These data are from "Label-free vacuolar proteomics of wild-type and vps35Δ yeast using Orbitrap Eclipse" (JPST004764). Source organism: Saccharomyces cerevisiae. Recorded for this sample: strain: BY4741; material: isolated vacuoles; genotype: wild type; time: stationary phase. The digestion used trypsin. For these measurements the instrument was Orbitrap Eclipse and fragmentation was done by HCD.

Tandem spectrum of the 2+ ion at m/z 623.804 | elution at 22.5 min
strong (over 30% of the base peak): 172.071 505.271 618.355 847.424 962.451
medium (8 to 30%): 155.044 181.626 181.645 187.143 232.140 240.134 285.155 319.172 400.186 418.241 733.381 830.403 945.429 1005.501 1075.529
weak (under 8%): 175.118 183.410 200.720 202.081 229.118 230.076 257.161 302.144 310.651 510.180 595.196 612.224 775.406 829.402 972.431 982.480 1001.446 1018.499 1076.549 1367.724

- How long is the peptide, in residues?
  12 residues long.

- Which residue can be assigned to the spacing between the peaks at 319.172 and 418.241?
  The interval measures 99.069 and matches valine (V), residue mass 99.068.

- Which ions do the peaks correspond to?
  {"175.12": "y1+ +R", "232.14": "y2+ +G", "319.17": "y3+ +S", "418.24": "y4+ +V", "505.27": "y5+ +S", "618.36": "y6+ +L", "733.38": "y7+ +D", "847.42": "y8+ +N", "962.45": "y9+ +D", "1075.53": "y10+ +I", "172.07": "b2+ +GN", "285.16": "b3+ +I", "400.19": "b4+ +D", "302.14": "y3-NH3+", "830.40": "y8-NH3+", "945.43": "y9-NH3+", "155.04": "b2-NH3+", "612.22": "b6-NH3+", "257.16": "a3+", "202.08": "internal DN-CO", "229.12": "internal ID", "230.08": "internal DN"}

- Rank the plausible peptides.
  GNIDNDLSVSGR 0.99

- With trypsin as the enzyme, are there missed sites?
  No missed cleavages.

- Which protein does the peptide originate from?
  Mitochondrial import receptor subunit TOM40 (TOM40, P23644), residues 129 to 140.

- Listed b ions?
  b2, b3 and b4.